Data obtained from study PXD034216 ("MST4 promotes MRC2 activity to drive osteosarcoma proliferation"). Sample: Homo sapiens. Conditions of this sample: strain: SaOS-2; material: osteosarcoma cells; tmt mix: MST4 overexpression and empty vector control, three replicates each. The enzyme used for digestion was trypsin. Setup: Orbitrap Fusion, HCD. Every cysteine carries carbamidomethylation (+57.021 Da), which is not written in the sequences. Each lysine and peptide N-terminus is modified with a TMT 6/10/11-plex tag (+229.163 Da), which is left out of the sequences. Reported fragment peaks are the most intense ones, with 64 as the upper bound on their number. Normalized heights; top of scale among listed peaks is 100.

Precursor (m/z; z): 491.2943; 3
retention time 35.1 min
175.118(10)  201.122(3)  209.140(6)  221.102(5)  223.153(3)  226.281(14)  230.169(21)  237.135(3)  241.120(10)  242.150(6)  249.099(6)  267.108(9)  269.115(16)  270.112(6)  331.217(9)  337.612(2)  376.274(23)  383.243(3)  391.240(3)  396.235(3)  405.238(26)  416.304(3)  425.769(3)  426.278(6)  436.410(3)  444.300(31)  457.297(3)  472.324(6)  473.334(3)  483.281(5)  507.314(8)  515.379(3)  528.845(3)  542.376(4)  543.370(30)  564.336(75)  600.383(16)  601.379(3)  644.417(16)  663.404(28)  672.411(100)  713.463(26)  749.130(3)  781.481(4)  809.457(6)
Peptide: TLVEHVGMK [near certain, 99%]
Mods: only the fixed ones
Calculated monoisotopic mass: 1470.8634 Da
Precursor mass error: -1.6 ppm
Cleavages seen: 8 of 8
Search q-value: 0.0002
Protein's organism: Homo sapiens
Observed mass: 1470.861 Da
Residues the ladder does not order: none
Peak labels:
| m/z | ion |
|---|---|
| 209.140 | internal-HV-CO |
| 230.169 | cleaved tag |
| 237.135 | internal-HV |
| 249.099 | internal-EH-H2O |
| 267.108 | internal-EH |
| 331.217 | b1+ |
| 376.274 | y1+ |
| 396.235 | b5-H2O++ |
| 405.238 | b5++ |
| 416.304 | a2+ |
| 444.300 | b2+ |
| 483.281 | b7++ |
| 507.314 | y2+ |
| 515.379 | a3+ |
| 543.370 | b3+ |
| 564.336 | y3+ |
| 644.417 | a4+ |
| 663.404 | y4+ |
| 672.411 | b4+ |